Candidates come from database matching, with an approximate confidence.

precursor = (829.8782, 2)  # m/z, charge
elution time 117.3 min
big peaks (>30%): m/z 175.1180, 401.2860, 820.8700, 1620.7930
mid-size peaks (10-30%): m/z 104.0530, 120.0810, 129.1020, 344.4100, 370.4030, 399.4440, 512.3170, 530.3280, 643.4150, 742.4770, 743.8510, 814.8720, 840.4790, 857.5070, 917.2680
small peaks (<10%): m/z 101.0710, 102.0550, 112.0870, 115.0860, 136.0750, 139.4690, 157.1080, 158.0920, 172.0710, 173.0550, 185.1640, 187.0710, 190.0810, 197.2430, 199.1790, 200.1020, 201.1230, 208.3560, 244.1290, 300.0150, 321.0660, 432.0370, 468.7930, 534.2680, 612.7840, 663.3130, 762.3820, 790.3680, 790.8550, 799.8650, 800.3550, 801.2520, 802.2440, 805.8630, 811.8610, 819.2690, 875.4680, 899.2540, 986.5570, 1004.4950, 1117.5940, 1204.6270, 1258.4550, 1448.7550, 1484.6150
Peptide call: GDMLSMEDVLEILR, carrying a calcium ion in place of two protons (+37.947 Da) at an undetermined site - 90%
Protein: Septum site-determining protein MinD (minD, P0AEZ5); Location: 191-204
Marked peaks:
- 175.12: y(1)
- 401.29: y(3)
- 530.33: y(4)
- 643.42: y(5)
- 742.48: y(6)
- 857.51: y(7)
- 986.56: y(8)
- 1117.59: y(9)
- 1204.63: y(10)
- 1448.76: y(12)
- 802.24: b(7)
- 917.27: b(8)
- 1258.46: b(11)
- 1484.62: b(13)
- 157.11: y(1)-H2O
- 158.09: y(1)-NH3
- 512.32: y(4)-H2O
- 840.48: y(7)-NH3
- 899.25: b(8)-H2O
- 820.87: p-H2O^2
- 201.12: int LS
- 102.06: immonium E
- 104.05: immonium M
- 112.09: immonium R-NH3

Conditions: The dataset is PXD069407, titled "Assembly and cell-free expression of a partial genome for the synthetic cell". Sample conditions: material: cell-free expression reaction (PURE system); time: 16 h at 37 °C; extract: tryptic digest. Proteolysis: trypsin. Note that the instrument was Q Exactive.